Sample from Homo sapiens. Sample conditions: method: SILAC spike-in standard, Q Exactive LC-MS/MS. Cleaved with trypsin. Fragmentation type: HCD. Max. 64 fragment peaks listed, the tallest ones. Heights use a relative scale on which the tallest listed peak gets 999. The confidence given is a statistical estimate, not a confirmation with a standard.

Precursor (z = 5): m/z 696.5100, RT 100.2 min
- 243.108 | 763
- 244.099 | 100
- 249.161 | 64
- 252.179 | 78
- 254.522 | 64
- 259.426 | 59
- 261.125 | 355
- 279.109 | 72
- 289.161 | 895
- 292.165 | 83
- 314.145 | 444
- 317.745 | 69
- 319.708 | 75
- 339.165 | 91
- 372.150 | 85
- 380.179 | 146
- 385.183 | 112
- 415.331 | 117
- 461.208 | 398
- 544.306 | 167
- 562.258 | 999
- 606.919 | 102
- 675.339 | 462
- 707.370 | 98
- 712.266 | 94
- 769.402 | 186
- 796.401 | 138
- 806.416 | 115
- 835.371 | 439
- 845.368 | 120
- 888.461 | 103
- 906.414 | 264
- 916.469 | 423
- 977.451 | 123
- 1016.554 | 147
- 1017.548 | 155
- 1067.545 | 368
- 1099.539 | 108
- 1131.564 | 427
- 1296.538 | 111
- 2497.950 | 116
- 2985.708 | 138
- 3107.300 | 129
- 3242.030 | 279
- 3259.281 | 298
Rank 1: KAAEAHVDAHYYEQNEQPTGTC(cam)AAC(cam)ITGDNR as its M+1 isotope (high, 85%)
Formula: C143H217N45O53S2; Matched intensity: 37%; Bonds covered: 8 of 30; Protein's organism: Homo sapiens; Order not fixed by the main ion series: K1-V7, D8-C22, G28-D29, N30-R31
Annotated peaks: {"y5": 562.258, "y2": 289.161, "y6": 675.339, "y7": 835.371, "y4": 461.208, "y8": 906.414, "y9": 977.451, "b7": 707.370, "int. EQN": 372.150}